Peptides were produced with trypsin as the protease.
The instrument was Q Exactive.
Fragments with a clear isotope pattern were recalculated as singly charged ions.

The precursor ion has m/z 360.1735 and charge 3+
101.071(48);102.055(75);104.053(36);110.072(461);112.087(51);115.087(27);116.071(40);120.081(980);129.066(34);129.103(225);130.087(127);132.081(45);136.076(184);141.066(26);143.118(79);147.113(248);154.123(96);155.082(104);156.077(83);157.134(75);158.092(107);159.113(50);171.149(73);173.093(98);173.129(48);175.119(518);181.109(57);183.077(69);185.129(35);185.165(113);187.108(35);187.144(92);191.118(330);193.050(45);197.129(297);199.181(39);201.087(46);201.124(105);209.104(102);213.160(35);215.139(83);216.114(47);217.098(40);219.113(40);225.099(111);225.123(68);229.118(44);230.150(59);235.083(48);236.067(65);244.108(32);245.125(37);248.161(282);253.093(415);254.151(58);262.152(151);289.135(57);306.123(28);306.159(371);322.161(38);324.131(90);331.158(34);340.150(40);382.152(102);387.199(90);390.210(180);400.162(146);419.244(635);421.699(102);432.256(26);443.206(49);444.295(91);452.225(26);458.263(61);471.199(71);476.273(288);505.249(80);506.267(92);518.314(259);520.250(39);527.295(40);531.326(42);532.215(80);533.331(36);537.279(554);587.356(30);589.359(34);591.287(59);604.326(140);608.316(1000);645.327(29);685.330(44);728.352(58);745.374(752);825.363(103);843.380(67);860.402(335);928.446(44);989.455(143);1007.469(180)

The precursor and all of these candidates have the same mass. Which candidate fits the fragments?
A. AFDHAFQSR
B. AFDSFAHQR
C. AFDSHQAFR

The answer is A. Ion matches (b and y): 10 for A, 5 for B and 5 for C.

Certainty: 99%
Peak identities: {"175.119": "y1", "262.152": "y2", "390.210": "y3", "537.279": "y4", "608.316": "y5", "745.374": "y6", "860.402": "y7", "1007.469": "y8", "219.113": "b2", "471.199": "b4", "158.092": "y1-NH3", "245.125": "y2-NH3", "520.250": "y4-NH3", "591.287": "y5-NH3", "728.352": "y6-NH3", "843.380": "y7-NH3", "421.699": "y7-H2O^2", "989.455": "y8-H2O", "191.118": "a2", "443.206": "a4", "181.109": "internal-HA-CO", "209.104": "internal-HA", "225.099": "internal-DH-CO", "253.093": "internal-DH", "324.131": "internal-DHA", "400.162": "internal-FDH", "101.071": "immonium Q", "110.072": "immonium H", "112.087": "immonium R-NH3", "120.081": "immonium F"}